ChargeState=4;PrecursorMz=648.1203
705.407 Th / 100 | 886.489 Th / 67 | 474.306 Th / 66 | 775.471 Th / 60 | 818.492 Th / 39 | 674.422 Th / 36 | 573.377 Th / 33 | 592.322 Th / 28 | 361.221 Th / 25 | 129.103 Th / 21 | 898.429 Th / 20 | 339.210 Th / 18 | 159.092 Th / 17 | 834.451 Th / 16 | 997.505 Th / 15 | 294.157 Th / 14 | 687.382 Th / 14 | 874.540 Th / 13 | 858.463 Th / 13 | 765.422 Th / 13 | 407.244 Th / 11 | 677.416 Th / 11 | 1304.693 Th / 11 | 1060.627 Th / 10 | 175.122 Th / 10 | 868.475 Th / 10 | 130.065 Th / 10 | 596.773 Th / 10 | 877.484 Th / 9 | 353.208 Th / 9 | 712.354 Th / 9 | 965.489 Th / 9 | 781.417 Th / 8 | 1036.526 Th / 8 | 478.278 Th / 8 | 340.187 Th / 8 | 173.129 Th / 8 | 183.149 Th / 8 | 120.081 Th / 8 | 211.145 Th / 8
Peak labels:
mz,ion
129.103,a2+
159.092,Imm-W
175.122,y1+
183.149,internal LP-CO
211.145,internal LP
294.157,b3+
340.187,internal PLE
353.208,b7++
361.221,y3+
407.244,b4+
474.306,y4+
478.278,b5+
573.377,y5+
592.322,b6+
674.422,y6+
677.416,a7+
705.407,b7+
712.354,internal PLEKDE
765.422,b14++
775.471,y7+
781.417,y13++
818.492,b8+
858.463,b15++
874.540,y8+
877.484,y15-H2O++
886.489,y15++
1060.627,y9+
1304.693,y11+
Rank 1: GVHIANLLPLEKDEWVTTVLSVR (0.99)
Mods: none | Chemical formula: C118H193N31O34 | Theoretical neutral mass: 2588.4326 Da | Intensity explained: 82% | Bond coverage: 16 of 22 | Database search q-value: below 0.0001 | Protein: DNA gyrase subunit A (gyrA, Q72G56) | Protein positions: 597-619 | Species: Nitratidesulfovibrio vulgaris | Stretches of unproven order: G1-H3, P9-L10, E11-K12, D13-E14, S21-V22

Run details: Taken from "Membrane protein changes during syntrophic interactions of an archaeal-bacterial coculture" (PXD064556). The study's record names Nitratidesulfovibrio vulgaris str. Hildenborough and Methanococcus maripaludis S2. The sample: material: whole cells; medium: CCMA medium, anaerobic, 37 °C; time: stationary phase. Protein digestion was performed with trypsin. The instrument in this experiment was Orbitrap Exploris 480; ions were fragmented by HCD.